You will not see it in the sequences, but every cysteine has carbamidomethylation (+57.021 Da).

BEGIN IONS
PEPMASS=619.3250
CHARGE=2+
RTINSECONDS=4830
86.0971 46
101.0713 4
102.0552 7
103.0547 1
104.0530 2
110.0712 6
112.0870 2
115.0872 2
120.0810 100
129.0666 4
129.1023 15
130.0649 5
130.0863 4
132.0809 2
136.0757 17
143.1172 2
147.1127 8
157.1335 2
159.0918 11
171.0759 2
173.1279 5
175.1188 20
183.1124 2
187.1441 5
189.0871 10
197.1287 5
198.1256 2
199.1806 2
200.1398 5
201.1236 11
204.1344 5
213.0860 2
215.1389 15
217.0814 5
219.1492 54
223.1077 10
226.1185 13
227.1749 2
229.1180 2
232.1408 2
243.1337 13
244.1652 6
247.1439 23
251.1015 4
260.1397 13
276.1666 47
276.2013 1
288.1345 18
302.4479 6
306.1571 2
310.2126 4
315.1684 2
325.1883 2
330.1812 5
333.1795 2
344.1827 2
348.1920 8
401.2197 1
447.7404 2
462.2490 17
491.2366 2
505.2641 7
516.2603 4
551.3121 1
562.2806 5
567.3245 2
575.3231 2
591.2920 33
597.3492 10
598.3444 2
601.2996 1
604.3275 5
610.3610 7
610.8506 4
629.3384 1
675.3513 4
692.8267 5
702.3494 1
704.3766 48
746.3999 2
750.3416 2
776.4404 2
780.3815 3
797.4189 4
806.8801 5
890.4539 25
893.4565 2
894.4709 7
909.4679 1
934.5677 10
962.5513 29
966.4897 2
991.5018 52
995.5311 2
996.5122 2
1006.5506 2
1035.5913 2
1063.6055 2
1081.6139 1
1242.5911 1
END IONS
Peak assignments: y1 +R at 175.12, y2 +M at 306.16, y4 +GV at 462.25, y5 +E at 591.29, y6 +I at 704.38, y7 +W at 890.45, y8 +T at 991.50, b2 +FV at 247.14, b3 +T at 348.19, b3-H2O at 330.18, b4-H2O at 516.26, b5-H2O at 629.34, a2 at 219.15, int. VT-CO at 173.13, int. VT-H2O at 183.11, int. VT at 201.12, int. IE-CO at 215.14, int. IE at 243.13, int. TW-CO at 260.14, int. TW at 288.13, int. TWI at 401.22, imm(L/I) at 86.10, imm(E) at 102.06, imm(M) at 104.05, imm(R-NH3) at 112.09, imm(F) at 120.08, imm(W) at 159.09
Ranking:
1. FVTWIEGVMR: 99%
PTMs: none | Molecular formula: C58H88N14O14S | Precursor error: +2.4 ppm | Matched intensity: 60% | Bond coverage: 7 of 9 | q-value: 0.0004 | From protein: Plasminogen (PLG, P00747) | Organism: Homo sapiens

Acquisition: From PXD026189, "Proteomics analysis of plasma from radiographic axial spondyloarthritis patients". The biological material was derived from Homo sapiens. Digestion enzyme: trypsin. The mass spectrometer was Q Exactive HF.